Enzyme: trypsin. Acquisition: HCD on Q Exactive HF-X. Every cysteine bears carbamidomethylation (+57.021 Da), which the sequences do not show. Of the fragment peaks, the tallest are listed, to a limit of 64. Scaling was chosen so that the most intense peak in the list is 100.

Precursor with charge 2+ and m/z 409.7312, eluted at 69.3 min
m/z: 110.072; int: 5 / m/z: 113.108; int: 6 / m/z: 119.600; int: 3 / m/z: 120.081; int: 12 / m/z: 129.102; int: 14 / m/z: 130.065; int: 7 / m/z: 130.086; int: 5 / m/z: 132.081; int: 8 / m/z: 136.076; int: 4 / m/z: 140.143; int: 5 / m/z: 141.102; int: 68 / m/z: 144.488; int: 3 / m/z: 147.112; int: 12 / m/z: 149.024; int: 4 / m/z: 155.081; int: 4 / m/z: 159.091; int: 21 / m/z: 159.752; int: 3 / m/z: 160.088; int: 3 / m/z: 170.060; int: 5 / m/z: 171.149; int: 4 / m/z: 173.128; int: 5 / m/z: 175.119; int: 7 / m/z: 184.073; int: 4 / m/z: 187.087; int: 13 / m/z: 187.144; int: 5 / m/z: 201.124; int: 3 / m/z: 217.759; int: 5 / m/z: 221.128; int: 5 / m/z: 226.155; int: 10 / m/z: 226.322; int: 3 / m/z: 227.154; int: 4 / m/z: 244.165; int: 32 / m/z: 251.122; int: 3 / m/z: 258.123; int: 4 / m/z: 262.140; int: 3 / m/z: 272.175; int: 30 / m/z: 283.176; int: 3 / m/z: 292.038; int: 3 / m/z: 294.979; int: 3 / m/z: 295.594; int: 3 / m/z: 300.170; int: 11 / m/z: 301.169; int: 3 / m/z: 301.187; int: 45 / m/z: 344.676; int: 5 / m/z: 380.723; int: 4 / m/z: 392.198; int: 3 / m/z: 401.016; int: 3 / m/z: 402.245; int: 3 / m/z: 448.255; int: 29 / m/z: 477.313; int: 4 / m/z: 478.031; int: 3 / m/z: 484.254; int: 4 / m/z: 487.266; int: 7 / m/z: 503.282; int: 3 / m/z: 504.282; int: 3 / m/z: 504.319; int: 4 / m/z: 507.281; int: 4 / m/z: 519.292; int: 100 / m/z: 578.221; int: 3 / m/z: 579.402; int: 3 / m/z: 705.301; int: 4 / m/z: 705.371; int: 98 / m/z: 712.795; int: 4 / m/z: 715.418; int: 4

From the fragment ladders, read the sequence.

For precursor m/z 409.7312 and charge 2+: neutral mass 817.448 Da.

Here is the y series, read from the C-terminus and starting from water plus a proton (19.018):
y1 147.112: +128.094 = K
y2 244.165: +97.053 = P
y3 301.187: +57.022 = G
y4 448.255: +147.068 = F
y5 519.292: +71.037 = A
y6 705.371: +186.079 = W
Going from the last y ion to the whole peptide (MH+): 113.08 = L/I

The spectrum matches IWAFGPK, whose calculated mass is 817.449 Da. The ladders do not distinguish L from I.

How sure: 99%
Peak annotations: {"120.081": "immonium F", "129.102": "y1-H2O", "130.086": "y1-NH3", "147.112": "y1", "155.081": "internal GP", "159.091": "immonium W", "226.155": "y2-H2O", "244.165": "y2", "258.123": "internal WA", "272.175": "a2", "283.176": "y3-H2O", "300.170": "b2", "301.187": "y3", "344.676": "y6-NH3 2+", "448.255": "y4", "519.292": "y5", "705.371": "y6"}